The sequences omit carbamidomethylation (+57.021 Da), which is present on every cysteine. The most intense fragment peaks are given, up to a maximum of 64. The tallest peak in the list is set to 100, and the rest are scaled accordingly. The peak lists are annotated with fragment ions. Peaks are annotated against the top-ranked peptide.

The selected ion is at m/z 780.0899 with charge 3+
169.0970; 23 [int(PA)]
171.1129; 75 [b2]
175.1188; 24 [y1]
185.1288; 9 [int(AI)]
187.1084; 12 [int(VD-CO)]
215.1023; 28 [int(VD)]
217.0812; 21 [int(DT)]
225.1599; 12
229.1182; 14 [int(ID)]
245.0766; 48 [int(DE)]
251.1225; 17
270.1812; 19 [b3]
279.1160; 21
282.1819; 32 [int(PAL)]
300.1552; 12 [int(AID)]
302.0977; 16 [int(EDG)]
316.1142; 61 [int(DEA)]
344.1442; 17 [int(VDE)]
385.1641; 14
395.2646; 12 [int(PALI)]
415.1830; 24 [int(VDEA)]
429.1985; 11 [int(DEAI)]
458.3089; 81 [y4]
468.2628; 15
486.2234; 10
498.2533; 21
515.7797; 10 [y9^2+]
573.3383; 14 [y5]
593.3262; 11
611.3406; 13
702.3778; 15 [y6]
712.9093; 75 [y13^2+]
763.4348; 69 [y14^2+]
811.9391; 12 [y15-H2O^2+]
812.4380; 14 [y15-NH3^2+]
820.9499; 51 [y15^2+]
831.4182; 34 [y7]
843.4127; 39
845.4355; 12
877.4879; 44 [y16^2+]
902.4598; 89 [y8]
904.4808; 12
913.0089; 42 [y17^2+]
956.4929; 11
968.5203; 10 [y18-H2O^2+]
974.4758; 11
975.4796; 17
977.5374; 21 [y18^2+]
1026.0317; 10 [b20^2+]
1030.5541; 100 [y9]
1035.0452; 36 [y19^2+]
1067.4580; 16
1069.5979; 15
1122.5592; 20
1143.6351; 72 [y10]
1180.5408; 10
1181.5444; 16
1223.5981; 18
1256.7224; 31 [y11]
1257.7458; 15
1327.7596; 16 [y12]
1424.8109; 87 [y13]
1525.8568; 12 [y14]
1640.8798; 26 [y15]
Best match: GLVDEAIDTPALIKAEEDGILR - very high, 99%
Modified residues: none
Error: +2.2 ppm
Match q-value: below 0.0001
Protein: Vinculin (DPMN_012852, A0A9D4N7T8)
Observed mass: 2337.248 Da
Stretches of unproven order: G1-L2, G19-I20

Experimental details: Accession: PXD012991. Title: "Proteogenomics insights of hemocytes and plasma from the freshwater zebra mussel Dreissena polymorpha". Taxon: Dreissena polymorpha. Proteins run briefly into SDS-PAGE, excised as a single band, trypsin digested; peptides analysed by LC-MS/MS on a Q Exactive HF. The protein sample was treated with trypsin for digestion.